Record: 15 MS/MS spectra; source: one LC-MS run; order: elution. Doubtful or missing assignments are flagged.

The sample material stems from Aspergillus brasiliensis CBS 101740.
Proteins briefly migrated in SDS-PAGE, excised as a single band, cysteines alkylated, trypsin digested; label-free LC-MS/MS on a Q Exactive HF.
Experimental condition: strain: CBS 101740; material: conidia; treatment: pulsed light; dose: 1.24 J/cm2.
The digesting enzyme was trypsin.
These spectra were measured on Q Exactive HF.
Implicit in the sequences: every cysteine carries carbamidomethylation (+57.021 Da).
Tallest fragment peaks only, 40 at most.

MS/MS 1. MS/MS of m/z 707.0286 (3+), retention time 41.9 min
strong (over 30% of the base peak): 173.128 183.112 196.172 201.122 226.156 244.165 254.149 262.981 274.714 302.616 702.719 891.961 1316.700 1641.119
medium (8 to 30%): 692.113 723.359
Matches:
1. LSAPSHWLLDKM[+15.9949]SGTYAPK with an M+1 precursor 0.50
2. LSAPSHW[+15.9949]LLDKMSGTYAPK with an M+1 precursor 0.05
Too few site-determining ions to place the modification firmly.
Ions assigned for the leading candidate:
ion	m/z
y2	244.165
y7	723.359
b2	201.122
y2-H2O	226.156
b2-H2O	183.112
b3-H2O	254.149
a2	173.128

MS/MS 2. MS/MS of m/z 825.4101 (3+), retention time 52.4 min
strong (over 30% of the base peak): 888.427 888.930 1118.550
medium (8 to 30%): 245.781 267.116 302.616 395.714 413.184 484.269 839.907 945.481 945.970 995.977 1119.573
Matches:
1. WWPILDDKDQPVGEM[+15.9949]LMRAR with an M+2 precursor 0.25
2. WWPILDDKDQPVGEMLM[+15.9949]RAR with an M+2 precursor 0.25
Too few site-determining ions to place the modification firmly.
Ions assigned for the leading candidate:
ion	m/z
y15++	888.930
y16++	945.481

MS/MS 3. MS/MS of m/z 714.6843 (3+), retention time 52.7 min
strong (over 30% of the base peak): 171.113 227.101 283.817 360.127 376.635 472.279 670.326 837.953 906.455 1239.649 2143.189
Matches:
1. LQGSATESGASVFHVQYFGR with an M+1 precursor 0.55
Ions assigned:
ion	m/z
y5	670.326
y7	906.455
y10	1239.649

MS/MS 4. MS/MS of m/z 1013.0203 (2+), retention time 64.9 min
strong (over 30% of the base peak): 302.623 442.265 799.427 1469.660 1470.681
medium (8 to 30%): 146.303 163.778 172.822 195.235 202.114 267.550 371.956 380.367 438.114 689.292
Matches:
1. ITINIPSAEGNDPVEVEAR with an M+1 precursor 0.40
2. ITINIPSAEGN[+0.9840]DPVEVEAR 0.20
The extra dalton could be deamidation or an isotope peak.
Ions assigned for the leading candidate:
ion	m/z
y7	799.427
y14	1469.660
b4	442.265

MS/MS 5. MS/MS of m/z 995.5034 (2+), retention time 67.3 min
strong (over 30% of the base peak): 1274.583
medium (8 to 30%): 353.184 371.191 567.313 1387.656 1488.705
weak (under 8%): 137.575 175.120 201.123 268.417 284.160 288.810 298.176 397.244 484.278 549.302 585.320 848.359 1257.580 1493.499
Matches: no reliable match

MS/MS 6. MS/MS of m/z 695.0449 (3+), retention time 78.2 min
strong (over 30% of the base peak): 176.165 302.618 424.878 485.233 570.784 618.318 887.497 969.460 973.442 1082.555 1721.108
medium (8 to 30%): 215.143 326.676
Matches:
1. SSHLSLTENLLGVITSSAPR with an M+1 precursor 0.60
Ions assigned:
ion	m/z
y6	618.318
y9	887.497
b9	969.460
b9++	485.233

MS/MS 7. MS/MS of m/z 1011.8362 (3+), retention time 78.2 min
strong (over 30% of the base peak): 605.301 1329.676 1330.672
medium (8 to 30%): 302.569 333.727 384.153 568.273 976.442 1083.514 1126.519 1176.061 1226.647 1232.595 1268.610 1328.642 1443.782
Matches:
1. GYYIAIVSTIAESDANHHLELEPGFER with an M+2 precursor 0.60
Ions assigned:
ion	m/z
y5	605.301
y20++	1126.519
y21++	1176.061
y22++	1232.595
b3	384.153
b5	568.273

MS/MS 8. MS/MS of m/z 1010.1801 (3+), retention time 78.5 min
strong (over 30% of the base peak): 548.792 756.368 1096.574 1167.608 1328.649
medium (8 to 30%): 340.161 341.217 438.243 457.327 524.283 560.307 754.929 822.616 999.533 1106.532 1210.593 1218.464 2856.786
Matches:
1. VTTSFN[+0.9840]PISNFQAPQNLAPPQQSFAPPK with an M+1 precursor 0.15
2. VTTSFNPISNFQAPQN[+0.9840]LAPPQQSFAPPK with an M+1 precursor 0.15
3. VTTSFNPISN[+0.9840]FQAPQNLAPPQQSFAPPK with an M+1 precursor 0.15
Ions assigned for the leading candidate:
ion	m/z
y3	341.217
y10	1096.574
y10++	548.792
y11	1167.608
PQN internal	340.161
PQNLA internal	524.283

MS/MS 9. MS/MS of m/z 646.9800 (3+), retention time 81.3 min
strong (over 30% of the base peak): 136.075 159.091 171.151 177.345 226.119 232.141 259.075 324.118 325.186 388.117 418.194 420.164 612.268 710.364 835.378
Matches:
1. EM[+15.9949]EIPQVFIHFFGDGR with an M+1 precursor 0.60
Ions assigned:
ion	m/z
y2	232.141
y7	835.378
y7++	418.194
y12++	710.364
b2-H2O	259.075
b3-H2O	388.117
PQ internal	226.119
PQV internal	325.186

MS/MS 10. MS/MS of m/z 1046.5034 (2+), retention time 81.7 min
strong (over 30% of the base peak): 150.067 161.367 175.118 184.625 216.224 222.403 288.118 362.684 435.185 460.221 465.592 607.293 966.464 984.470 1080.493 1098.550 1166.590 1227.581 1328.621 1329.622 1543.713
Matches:
1. FSEALDVTFDSASIFGNNR with an M+2 precursor 0.90
Mods: none
Residues the ladder does not order: F1-A4, L5-V7, D10-I14, G16-N18
Ions assigned:
ion	m/z
y1	175.118
y4	460.221
y5	607.293
y10	1080.493
y11	1227.581
y12	1328.621
b4	435.185
SEA internal	288.118
y12 isotope	1329.622

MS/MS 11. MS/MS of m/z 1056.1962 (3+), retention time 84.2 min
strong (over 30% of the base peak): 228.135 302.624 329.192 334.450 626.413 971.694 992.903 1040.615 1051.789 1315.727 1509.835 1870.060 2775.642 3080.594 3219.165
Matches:
1. NLDDFEFSFYHQIPVDGTVVESPILGVK with an M+1 precursor 0.55
Ions assigned:
ion	m/z
y6	626.413
y10	1040.615
y15	1509.835
b2	228.135
y18-H2O	1870.060

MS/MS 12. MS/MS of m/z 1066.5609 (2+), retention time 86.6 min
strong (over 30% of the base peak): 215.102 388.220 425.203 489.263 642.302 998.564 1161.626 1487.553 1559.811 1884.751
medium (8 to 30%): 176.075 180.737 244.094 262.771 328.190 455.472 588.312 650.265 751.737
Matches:
1. DVLDQAEVVYPWLLTPGSK with an M+2 precursor 0.90
Mods: none
Residues the ladder does not order: D1-V2, D4-A6, E7-V9, P11-L14, P16-K19
Ions assigned:
ion	m/z
y4	388.220
y5	489.263
y9	998.564
y10	1161.626
b2	215.102
b3	328.190
b6	642.302
b4-H2O	425.203
DQ internal	244.094

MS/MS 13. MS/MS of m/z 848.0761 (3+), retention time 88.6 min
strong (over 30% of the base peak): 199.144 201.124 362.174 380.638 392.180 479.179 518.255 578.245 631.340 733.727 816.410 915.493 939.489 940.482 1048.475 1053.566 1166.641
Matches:
1. ADYEVVFVDVM[+15.9949]DNIVNALQENK with an M+1 precursor 0.75
2. ADYEVVFVDVM[+15.9949]DN[+0.9840]IVNALQENK 0.15
The extra dalton could be deamidation or an isotope peak.
Ions assigned for the leading candidate:
ion	m/z
y4	518.255
y5	631.340
y7	816.410
y8	915.493
b4	479.179
b5	578.245
VV internal	199.144
YEV internal	392.180

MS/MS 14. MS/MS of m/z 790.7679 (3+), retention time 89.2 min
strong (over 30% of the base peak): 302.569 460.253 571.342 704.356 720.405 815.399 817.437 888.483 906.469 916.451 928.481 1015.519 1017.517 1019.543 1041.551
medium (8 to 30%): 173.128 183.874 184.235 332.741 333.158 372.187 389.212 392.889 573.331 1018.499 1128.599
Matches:
1. SIPFVLDADGLLLVTEDPDLVK with an M+1 precursor 0.60
Ions assigned:
ion	m/z
y5	571.342
y7	815.399
y8	916.451
b10	1015.519
b11	1128.599
a2	173.128

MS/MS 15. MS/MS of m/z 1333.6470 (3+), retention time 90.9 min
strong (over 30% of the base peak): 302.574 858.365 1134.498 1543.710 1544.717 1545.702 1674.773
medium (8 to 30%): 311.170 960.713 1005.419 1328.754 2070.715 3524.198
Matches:
1. IEVSDPAADVVVENLVIESDNLMPNVVEFGSDNYFR with an M+3 precursor 0.45
2. IEVSDPAADVVVEN[+0.9840]LVIESDNLMPNVVEFGSDNYFR with an M+2 precursor 0.10
The extra dalton could be deamidation or an isotope peak.
Ions assigned for the leading candidate:
ion	m/z
y7	858.365
y9	1134.498
y13	1543.710
y14	1674.773
PNV internal	311.170
y13 isotope	1544.717